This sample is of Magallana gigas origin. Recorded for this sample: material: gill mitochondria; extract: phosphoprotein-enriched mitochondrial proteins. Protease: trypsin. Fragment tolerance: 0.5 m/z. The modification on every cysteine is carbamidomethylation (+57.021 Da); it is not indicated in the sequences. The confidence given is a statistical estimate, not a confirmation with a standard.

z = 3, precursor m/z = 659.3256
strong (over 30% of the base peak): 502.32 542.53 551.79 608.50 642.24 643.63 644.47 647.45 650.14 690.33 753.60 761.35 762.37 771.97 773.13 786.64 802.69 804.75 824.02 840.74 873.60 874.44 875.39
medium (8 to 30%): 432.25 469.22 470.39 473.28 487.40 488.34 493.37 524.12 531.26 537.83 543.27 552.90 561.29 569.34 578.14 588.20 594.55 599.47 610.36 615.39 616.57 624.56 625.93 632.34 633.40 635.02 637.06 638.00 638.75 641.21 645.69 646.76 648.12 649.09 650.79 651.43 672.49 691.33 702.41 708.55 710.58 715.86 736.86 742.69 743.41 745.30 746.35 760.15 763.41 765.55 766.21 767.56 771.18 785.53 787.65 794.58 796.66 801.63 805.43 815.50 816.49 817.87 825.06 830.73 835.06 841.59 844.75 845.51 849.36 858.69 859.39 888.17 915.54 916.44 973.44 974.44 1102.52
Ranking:
1) TEGGKDTWQVIAEEGDLK - confident, 99%
Theoretical neutral mass: 1974.9535 Da
Matched intensity: 30%
Bonds covered: 12 of 17
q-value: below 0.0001
Order not fixed by the main ion series: T1-E2, G3-K5, W8-Q9, D16-L17
Marked peaks:
y4 432.25
b5 473.28
y9 2+ 487.40
b9 2+ 502.32
b10 2+ or y10 2+ 551.79
y5 561.29
b6 588.20
b11 2+ 608.50
y11 2+ 644.47
y6 690.33
b13 2+ 708.55
y7 761.35
y7 M+1 762.37
b15 2+ 801.63
y16 2+ 873.60
y8 874.44
b17 2+ 915.54
y9 973.44
y9 M+1 974.44
b10 1102.52